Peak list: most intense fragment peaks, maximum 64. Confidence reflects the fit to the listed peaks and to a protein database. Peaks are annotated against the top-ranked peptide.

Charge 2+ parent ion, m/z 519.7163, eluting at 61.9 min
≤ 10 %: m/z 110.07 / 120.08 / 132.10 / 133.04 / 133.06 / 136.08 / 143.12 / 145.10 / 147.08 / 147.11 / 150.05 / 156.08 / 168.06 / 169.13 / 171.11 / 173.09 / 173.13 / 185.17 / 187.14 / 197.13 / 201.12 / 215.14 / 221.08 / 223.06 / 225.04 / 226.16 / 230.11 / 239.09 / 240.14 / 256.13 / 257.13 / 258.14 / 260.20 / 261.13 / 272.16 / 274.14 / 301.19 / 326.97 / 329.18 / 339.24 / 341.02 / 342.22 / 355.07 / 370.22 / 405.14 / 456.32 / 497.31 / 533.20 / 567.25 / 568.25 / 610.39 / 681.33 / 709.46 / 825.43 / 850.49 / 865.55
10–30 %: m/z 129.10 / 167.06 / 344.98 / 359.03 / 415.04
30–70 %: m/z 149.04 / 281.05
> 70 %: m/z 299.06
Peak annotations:
- y(1), 132.10
- immonium C(cam), 133.04
- b(4), 405.14
- b(6), 533.20
Top candidate: M[Oxidation]ADAGADC[Carbamidomethyl]VL 0.40
Precursor neutral mass: 1037.418 Da

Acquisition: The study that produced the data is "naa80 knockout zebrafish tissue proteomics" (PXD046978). Material from Danio rerio was analysed. Zebrafish carrying CRISPR knockout alleles of naa80, the actin N-terminal acetyltransferase, were used to test whether Naa80 acetylates actins in vivo. Skeletal muscle, heart and gut from wild-type, heterozygous and homozygous (two allele) adult fish were analysed by shotgun proteomics to read actin N-terminal acetylation status. Experimental condition: material: gut; genotype: wild type. Protease: trypsin. Peptides were fragmented with HCD and the spectra were recorded on Orbitrap Exploris 480.